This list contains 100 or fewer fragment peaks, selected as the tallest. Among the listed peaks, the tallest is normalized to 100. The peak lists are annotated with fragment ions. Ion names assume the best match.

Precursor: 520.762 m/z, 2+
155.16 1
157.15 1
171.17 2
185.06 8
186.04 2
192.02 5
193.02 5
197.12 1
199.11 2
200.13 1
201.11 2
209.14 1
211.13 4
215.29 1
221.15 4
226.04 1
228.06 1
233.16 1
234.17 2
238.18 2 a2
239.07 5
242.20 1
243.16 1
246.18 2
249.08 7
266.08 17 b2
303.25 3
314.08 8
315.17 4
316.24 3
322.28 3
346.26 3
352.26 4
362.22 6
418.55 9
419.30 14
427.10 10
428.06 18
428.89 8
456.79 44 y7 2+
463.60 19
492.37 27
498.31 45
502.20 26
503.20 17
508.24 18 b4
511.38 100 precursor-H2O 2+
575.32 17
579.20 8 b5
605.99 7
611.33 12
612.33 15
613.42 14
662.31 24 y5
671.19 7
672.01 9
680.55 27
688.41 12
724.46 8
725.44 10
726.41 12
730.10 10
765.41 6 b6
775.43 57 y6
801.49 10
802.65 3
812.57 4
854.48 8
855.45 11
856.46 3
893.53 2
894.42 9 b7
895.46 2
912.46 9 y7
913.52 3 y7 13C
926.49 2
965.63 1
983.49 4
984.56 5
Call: [Carbamidomethyl]-AHIEAWEK
Posterior probability: 0.75
Other candidates: other (confidence 0.25)
Neutral mass: 1039.509 Da

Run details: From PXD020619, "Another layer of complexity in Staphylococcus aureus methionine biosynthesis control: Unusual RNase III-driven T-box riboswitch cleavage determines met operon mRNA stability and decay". The sample originates from Staphylococcus aureus subsp. aureus str. Newman. Sample conditions: strain: Newman; material: cells; medium: chemically defined medium without methionine; treatment: methionine addition after methionine deprivation; dose: 10 mM methionine. Protein cleavage by trypsin. Fragment m/z values are accurate only to about 0.5.